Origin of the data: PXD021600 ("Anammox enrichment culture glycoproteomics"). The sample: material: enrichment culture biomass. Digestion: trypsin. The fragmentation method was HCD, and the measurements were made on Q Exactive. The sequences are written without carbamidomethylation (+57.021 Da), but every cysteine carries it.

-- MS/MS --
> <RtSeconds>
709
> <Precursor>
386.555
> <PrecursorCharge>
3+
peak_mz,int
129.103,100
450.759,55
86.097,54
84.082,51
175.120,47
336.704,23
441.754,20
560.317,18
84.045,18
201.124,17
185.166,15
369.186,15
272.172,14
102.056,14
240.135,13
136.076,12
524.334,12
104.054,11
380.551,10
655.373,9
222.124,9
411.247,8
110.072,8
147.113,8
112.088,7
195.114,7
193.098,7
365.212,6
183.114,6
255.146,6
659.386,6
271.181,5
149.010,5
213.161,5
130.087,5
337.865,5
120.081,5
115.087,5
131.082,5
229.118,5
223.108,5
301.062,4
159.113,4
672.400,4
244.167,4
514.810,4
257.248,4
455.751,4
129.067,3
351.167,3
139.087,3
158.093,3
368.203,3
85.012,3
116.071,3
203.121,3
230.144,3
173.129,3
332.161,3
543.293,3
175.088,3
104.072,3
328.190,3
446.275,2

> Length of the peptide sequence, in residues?
9 residues.

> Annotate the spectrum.
  84.045 Imm-E-H2O
  84.082 Imm-K-NH3
  86.097 Imm-L/I
  102.056 a1+
  104.054 Imm-M
  112.088 Imm-R-NH3
  158.093 y1-NH3+
  175.120 y1+
  201.124 EV-CO internal
  229.118 EV internal
  240.135 b2-H2O+
  255.146 y2-NH3+
  271.181 y4++
  272.172 y2+
  328.190 y5-NH3++
  336.704 y5++
  380.551 prec-H2O+++
  411.247 y3-NH3+
  441.754 y7-H2O++
  450.759 y7++
  514.810 y8++
  524.334 y4-NH3+
  655.373 y5-NH3+
  672.400 y5+

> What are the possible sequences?
#1 EKEVMIRPR	almost certain, 99%

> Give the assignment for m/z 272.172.
m/z 272.172 is due to y2+, that is, the last 2 residues (PR), charge 1+.